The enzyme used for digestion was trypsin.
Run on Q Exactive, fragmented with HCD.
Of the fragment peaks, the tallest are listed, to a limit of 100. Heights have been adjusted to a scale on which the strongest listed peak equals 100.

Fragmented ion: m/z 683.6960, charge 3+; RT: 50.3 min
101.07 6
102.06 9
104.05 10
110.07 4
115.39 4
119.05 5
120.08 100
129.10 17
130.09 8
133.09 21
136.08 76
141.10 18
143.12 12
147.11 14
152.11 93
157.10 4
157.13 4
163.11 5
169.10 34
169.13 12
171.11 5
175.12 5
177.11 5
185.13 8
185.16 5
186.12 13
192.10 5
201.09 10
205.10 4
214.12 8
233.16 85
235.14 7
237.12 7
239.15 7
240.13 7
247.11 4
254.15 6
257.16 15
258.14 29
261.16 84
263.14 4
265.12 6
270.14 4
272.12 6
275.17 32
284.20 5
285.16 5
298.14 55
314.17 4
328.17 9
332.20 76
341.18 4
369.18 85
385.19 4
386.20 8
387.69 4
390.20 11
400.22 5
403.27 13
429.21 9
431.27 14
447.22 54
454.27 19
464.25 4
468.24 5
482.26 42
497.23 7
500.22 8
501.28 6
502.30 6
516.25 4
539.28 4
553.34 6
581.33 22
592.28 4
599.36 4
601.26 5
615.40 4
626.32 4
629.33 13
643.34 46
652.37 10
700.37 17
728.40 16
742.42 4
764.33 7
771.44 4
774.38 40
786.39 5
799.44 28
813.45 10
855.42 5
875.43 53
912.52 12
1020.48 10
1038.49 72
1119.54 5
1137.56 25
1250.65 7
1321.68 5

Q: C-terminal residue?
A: The residue is lysine (K).

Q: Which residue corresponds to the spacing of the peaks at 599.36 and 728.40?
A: Subtraction gives 129.04, which matches the residue mass of glutamate (E) (129.04).

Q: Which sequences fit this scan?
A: FLAVPAEALVYTMK(+68.03)GDQK
Est. probability: 99%

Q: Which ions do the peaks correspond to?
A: 101.07 [Q immonium]; 102.06 [E immonium]; 104.05 [M immonium]; 120.08 [F immonium]; 129.10 [y1-H2O]; 130.09 [y1-NH3]; 136.08 [Y immonium]; 141.10 [int. PA-CO]; 143.12 [int. AV-CO]; 147.11 [y1]; 157.13 [int. LA-CO]; 169.10 [int. PA]; 171.11 [int. AV]; 185.13 [int. LA]; 201.09 [int. AE]; 233.16 [a2]; 235.14 [int. VY-CO]; 237.12 [int. YT-CO]; 247.11 [int. YT-H2O]; 254.15 [int. K(+68.03)G]; 257.16 [y2-H2O]; 258.14 [y2-NH3]; 261.16 [b2]; 263.14 [int. VY]; 265.12 [int. YT]; 272.12 [int. AEA]; 275.17 [y2]; 284.20 [int. LAV]; 298.14 [int. PAE]; 314.17 [int. EAL]; 328.17 [int. MK(+68.03)]; 332.20 [b3]; 369.18 [int. K(+68.03)GD]; 385.19 [int. MK(+68.03)G]; 387.69 [y6^2]; 390.20 [y3]; 403.27 [a4]; 429.21 [y4-H2O]; 431.27 [b4]; 447.22 [y4]; 482.26 [int. PAEAL]; 497.23 [int. K(+68.03)GDQ]; 500.22 [int. MK(+68.03)GD]; 581.33 [int. PAEALV]; 592.28 [int. YTMK(+68.03)]; 599.36 [b6]; 626.32 [y5-NH3]; 643.34 [y5]; 728.40 [b7]; 771.44 [a8]; 774.38 [y6]; 799.44 [b8]; 875.43 [y7]; 912.52 [b9]; 1020.48 [y8-H2O]; 1038.49 [y8]; 1119.54 [y9-H2O]; 1137.56 [y9]; 1250.65 [y10]; 1321.68 [y11]